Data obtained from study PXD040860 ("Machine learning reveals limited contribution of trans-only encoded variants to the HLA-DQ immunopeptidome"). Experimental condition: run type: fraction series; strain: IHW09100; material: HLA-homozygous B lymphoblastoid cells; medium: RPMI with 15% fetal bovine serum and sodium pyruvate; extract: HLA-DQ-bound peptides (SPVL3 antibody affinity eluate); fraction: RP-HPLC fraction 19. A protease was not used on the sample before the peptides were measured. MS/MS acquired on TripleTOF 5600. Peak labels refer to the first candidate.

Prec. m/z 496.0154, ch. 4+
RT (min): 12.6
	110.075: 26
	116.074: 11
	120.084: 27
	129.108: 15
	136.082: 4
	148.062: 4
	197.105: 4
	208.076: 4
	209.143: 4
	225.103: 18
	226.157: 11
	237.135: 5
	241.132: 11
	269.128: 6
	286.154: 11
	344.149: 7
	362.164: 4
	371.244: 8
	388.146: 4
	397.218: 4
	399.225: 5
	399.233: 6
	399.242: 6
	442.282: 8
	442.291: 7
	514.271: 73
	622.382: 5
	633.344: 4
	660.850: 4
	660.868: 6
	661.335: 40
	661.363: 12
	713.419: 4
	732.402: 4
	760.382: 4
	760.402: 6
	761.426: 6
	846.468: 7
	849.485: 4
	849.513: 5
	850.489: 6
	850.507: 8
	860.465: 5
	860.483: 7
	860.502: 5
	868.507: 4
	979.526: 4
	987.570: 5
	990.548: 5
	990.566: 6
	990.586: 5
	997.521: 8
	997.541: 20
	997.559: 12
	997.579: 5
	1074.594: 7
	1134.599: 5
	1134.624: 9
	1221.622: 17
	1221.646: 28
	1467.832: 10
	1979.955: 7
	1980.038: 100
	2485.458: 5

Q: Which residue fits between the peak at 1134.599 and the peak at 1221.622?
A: A difference of 87.023 is observed; it matches serine (S), residue mass 87.032.

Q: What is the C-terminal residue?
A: E, that is, glutamate.

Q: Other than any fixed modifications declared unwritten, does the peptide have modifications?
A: Negative.

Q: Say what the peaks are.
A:
y1 148.062
b2-NH3 269.128
b2 286.154
int(SHH-H2O) 344.149
int(SHH) 362.164
a3 371.244
b3 399.233
b4 514.271
a5 633.344
y11 2+ 660.850
b5 661.335
a6 732.402
b6 760.402
y6 761.426
y7 860.483
y8-H2O 979.526
y8 997.541
y9 1134.599
y10 1221.622

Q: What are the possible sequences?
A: RELDFVSHHVRTKLDE
Confidence in the match: 0.99

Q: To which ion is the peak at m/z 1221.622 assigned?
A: m/z 1221.622 represents y10, namely the last 10 residues (SHHVRTKLDE), charge 1+.

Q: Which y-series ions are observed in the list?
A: y1, y6, y7, y8, y9, y10 and y11.